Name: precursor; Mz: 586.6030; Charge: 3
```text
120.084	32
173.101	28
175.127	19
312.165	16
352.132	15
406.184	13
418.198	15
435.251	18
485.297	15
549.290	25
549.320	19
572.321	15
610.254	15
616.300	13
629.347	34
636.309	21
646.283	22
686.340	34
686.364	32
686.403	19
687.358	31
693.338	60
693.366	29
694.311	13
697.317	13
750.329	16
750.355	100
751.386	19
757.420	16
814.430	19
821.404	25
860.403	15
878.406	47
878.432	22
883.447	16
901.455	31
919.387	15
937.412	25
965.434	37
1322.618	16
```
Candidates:
  ATSSAGGGGFSGAGGSNM[+15.9949]LR [very strong, 99%]
Modifications: oxidation on M18
Elemental formula: C69H112N24O28S
Precursor mass error: +4.2 ppm
Intensity explained: 63%
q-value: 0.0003
Order not shown by the fragments: A1-A5, M18-R20
Matched peaks: y3 at 435.251 | y4 at 549.290 | y5 at 636.309 | y6 at 693.338 | y7 at 750.355 | y8 at 821.404 | y9 at 878.406 | y10 at 965.434 | b5 at 418.198 | b9 at 646.283 | b12 at 937.412 | y5-CH4SO at 572.321 | y6-CH4SO at 629.347 | y7-CH4SO at 686.364 | y9-CH4SO at 814.430 | y9-H2O at 860.403 | y10-CH4SO at 901.455 | y15-H2O at 1322.618 | y16-H2O 2+ at 697.317 | b12-H2O at 919.387 | F immonium at 120.084

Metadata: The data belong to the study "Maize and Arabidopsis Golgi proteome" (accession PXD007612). Species listed for the study: Arabidopsis thaliana and Zea mays. The study compares the proteomes of ER and Golgi membranes isolated by flotation centrifugation from etiolated maize coleoptiles and young Arabidopsis leaves, focusing on cell wall synthesis enzymes. Maize Golgi membranes were further separated by free-flow electrophoresis into fractions to examine how the proteins are distributed across them. For digestion, trypsin was used. Instrument used: TripleTOF 5600.